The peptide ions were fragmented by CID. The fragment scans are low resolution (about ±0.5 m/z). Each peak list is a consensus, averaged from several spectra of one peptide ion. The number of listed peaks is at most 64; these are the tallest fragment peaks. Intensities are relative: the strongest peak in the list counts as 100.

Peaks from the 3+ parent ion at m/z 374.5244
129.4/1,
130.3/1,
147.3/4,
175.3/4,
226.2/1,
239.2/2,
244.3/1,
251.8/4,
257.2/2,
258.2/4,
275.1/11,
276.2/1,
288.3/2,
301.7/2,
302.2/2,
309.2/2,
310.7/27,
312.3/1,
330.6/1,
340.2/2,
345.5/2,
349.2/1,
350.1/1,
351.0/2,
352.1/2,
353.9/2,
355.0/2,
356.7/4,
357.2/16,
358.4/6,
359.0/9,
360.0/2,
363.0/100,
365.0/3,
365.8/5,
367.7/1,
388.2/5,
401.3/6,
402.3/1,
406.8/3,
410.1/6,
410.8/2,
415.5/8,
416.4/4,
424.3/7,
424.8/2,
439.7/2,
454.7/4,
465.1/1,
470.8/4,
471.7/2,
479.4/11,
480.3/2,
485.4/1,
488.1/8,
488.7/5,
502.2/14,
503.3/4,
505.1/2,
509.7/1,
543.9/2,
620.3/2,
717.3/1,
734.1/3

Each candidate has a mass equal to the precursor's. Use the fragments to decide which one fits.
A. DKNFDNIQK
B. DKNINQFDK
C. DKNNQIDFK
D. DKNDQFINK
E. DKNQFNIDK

Pick A, DKNFDNIQK. How many b and y ions match? 16 for A, 8 for B, 7 for C, 6 for D and 6 for E.

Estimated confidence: near certain, 99%
Annotation:
- y4^2+, 251.8
- y2, 275.1
- b5^2+, 310.7
- b3-H2O, 340.2
- b6-H2O^2+ or b6-NH3^2+, 359.0
- y3, 388.2
- b7-H2O^2+ or b7-NH3^2+, 415.5
- b7^2+, 424.3
- y7^2+, 439.7
- b8-H2O^2+, 479.4
- y4, 502.2
- y4 M+1, 503.3
- b4, 505.1
- b5, 620.3